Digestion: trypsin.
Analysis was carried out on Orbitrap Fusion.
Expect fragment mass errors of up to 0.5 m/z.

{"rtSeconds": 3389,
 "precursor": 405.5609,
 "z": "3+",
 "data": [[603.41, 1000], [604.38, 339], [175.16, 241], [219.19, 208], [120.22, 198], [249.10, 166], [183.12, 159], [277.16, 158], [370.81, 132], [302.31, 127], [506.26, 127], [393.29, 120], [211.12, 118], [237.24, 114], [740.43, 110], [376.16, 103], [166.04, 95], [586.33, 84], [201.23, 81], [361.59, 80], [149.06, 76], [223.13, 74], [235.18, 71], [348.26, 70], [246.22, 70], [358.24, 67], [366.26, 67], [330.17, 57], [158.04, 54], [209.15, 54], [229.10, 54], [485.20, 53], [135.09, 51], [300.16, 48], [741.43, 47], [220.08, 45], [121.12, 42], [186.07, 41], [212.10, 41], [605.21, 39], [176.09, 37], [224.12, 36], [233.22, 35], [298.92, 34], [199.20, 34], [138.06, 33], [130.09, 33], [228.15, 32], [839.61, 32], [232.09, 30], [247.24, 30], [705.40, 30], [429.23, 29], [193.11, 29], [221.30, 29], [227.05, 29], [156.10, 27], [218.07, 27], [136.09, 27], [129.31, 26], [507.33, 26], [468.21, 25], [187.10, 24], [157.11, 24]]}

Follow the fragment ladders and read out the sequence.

The precursor ion at m/z 405.5609 carries charge 3+, so its neutral mass is 1213.661 Da.

y series, C-terminal end first, starting from the mass of water plus a proton (19.018):
y1 175.16: +156.14 = R
y2 246.22: +71.06 = A
y3 393.29: +147.07 = F
y4 506.26: +112.97 = L/I
y5 603.41: +97.15 = P
y6 740.43: +137.02 = H
y7 839.61: +99.18 = V
From the final y ion to the whole peptide (MH+): 375.06 = a gap (residues unknown)

Combined: [gap 375.06]VHPLFAR. These steps give only the mass of each gap. I and L are not distinguished.

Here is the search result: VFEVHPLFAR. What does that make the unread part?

- VFE: calculated 375.179, observed 375.06
Its calculated mass is 1213.661 Da, and the precursor gives 1213.661.

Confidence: 99%
Annotation: y5+ (603.41), y5+ iso1 (604.38), y1+ (175.16), a2+ (219.19), Imm-F (120.22), y6++ (370.81), y5++ (302.31), y4+ (506.26), y3+ (393.29), y6+ (740.43), b3+ (376.16), y5-NH3+ (586.33), a3+ (348.26), y2+ (246.22), b3-H2O+ (358.24), y6+ iso1 (741.43), y2-H2O+ (228.15), y7+ (839.61), y4+ iso1 (507.33)